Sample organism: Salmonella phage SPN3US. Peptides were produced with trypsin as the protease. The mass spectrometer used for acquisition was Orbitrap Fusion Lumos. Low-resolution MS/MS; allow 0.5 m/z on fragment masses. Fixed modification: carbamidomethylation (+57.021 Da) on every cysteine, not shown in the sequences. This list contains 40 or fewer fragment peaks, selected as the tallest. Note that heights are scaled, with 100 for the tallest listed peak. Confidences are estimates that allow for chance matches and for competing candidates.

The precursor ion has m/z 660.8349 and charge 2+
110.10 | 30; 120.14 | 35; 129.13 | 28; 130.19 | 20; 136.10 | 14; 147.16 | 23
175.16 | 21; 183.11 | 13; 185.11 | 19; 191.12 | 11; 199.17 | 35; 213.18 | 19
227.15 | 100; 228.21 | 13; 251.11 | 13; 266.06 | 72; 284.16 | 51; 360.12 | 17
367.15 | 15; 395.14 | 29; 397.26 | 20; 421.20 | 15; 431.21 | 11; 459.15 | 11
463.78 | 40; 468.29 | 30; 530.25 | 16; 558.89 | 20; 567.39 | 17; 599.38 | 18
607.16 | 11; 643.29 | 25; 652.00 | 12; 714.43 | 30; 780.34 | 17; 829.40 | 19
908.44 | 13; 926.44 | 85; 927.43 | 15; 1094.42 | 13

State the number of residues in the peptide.
12 residues long.

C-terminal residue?
K = lysine.

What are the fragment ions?
926.44: y8, 266.06: b3, 284.16: y2, 463.78: y8++, 120.14: imm(F), 468.29: y4, 714.43: y6, 110.10: imm(H), 395.14: b4, 129.13: y1-H2O, 147.16: y1, 397.26: y3, 829.40: y7, 567.39: y5, 367.15: a4, 927.43: y8 isotope, 908.44: y8-H2O, 652.00: p-H2O++, 607.16: b6

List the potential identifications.
(-17.03)-QGPEPDFVALHK, probability 99%

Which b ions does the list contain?
b3, b4 and b6.